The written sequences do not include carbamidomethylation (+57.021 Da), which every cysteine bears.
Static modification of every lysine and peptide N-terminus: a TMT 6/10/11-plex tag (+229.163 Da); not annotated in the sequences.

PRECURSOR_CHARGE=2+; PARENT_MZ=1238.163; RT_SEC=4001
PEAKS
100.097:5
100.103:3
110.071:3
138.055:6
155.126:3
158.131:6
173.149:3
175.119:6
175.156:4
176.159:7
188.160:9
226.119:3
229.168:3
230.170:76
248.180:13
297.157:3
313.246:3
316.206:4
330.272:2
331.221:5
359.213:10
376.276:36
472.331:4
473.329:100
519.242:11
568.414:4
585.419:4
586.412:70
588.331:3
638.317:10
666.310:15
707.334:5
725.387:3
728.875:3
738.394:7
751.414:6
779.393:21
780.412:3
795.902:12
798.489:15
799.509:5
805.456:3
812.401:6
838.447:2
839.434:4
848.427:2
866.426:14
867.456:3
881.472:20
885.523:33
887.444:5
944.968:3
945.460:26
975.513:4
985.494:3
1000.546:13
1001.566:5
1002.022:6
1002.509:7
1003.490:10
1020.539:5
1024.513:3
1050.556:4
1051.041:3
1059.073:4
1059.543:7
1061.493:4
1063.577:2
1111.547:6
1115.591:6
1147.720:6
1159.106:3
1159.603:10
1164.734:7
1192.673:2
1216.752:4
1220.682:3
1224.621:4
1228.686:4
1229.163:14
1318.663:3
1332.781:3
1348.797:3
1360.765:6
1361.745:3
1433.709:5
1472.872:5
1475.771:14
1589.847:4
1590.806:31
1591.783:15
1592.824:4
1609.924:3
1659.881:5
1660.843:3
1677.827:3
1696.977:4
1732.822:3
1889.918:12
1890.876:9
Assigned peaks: 376.276 is y1 +K | 473.329 is y2 +P | 586.412 is y3 +L | 798.489 is y5 +PD | 885.523 is y6 +S | 1000.546 is y7 +D | 1115.591 is y8 +D | 1609.924 is y10 +HK | 805.456 is y10^2 | 1059.073 is y14^2 | 359.213 is b1 +E | 519.242 is b2 +C | 666.310 is b3 +F | 779.393 is b4 +L | 866.426 is b5 +S | 1003.490 is b6 +H | 1360.765 is b7 +K | 1475.771 is b8 +D | 738.394 is b8^2 | 1590.806 is b9 +D | 795.902 is b9^2 | 1677.827 is b10 +S | 839.434 is b10^2 | 1889.918 is b12 +PD | 945.460 is b12^2 | 1050.556 is y14-17^2 | 848.427 is b5-18 | 985.494 is b6-18 | 331.221 is a1 | 638.317 is a3 | 1229.163 is precursor-18^2 | 110.071 is immonium H | 230.170 is intact tag
Match: ECFLSHKDDSPDLPK (prob. 0.99)
Calculated monoisotopic mass: 2474.3084 Da
Matched intensity: 64%
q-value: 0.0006
Source protein: Albumin (ALB, P02769)
Neutral mass: 2474.311 Da
Peptide ends: one end was not made by the enzyme

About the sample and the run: The sample analysed here came from Bos taurus. Conditions of this sample: material: serum. The protease used was trypsin. Acquired on Q Exactive.